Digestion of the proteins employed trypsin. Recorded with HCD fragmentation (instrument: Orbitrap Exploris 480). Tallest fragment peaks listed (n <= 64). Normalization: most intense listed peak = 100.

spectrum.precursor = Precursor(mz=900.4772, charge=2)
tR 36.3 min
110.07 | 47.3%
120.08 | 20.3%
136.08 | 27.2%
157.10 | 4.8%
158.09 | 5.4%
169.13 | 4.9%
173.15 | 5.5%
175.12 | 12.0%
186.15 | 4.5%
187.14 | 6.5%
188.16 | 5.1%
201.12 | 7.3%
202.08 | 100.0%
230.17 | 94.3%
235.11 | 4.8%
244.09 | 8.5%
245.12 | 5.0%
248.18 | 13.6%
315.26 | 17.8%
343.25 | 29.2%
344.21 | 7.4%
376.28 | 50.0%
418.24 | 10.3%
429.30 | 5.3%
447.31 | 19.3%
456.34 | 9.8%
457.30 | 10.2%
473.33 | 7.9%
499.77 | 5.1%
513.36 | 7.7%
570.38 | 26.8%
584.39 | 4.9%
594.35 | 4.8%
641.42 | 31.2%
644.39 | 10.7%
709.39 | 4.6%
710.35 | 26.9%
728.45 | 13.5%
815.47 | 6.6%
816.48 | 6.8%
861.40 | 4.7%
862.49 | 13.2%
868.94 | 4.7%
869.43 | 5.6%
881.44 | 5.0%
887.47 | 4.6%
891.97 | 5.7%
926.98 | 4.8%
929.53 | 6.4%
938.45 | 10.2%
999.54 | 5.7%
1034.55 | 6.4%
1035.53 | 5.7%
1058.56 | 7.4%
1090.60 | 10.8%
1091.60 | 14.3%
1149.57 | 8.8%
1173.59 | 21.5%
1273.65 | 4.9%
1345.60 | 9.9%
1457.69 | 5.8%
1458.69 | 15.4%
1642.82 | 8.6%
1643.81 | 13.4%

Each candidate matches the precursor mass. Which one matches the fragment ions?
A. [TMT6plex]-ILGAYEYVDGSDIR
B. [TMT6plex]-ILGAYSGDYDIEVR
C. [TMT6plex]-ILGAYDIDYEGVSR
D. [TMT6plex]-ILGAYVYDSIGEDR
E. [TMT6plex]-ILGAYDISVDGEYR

The answer is C. Matches (b and y ions) = 6 for A, 6 for B, 11 for C, 6 for D and 8 for E.

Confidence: probable
Ion assignments:
175.12	y1 +R
418.24	y4 +GVS
710.35	y6 +YE
938.45	y8 +ID
1457.69	y13
343.25	b1 +[TMT6plex]-I
456.34	b2 +L
513.36	b3 +G
584.39	b4 +A
862.49	b6 +YD
1090.60	b8 +ID
158.09	y1-NH3
245.12	y2-NH3
315.26	a1
136.08	imm Y
230.17	tag ion
1091.60	b8 isotope